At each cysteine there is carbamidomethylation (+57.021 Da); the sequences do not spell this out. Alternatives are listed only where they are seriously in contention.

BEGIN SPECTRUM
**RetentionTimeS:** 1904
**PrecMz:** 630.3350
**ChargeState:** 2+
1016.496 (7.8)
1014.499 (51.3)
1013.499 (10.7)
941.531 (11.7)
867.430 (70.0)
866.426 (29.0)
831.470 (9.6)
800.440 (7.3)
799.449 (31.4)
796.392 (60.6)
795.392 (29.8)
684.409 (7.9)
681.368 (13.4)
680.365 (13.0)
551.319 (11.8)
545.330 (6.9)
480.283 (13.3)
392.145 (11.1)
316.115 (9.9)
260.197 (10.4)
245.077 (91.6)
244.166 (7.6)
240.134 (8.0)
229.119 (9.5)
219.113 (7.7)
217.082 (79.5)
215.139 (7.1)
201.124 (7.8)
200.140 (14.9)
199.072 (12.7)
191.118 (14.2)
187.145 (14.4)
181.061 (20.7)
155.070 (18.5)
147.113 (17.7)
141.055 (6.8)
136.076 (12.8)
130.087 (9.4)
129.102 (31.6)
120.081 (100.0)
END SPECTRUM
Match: IDEAFLQQAPK
Assignment confidence: 0.99
Next best: none found
Modified residues: none
Monoisotopic mass: 1258.6558 Da
Error: -0.2 ppm
Explained intensity: 23%
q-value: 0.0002
Precursor neutral mass: 1258.655 Da
Order not fixed by the main ion series: I1-D2, E3-A4, L6-A9
Identified fragments: 120.08 immonium F; 129.10 y1-H2O; 130.09 y1-NH3; 147.11 y1; 201.12 a2; 229.12 b2; 244.17 y2; 684.41 y6; 831.47 y7; 1016.50 b9

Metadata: Cleavage enzyme: trypsin. Acquisition: HCD on LTQ Orbitrap Elite.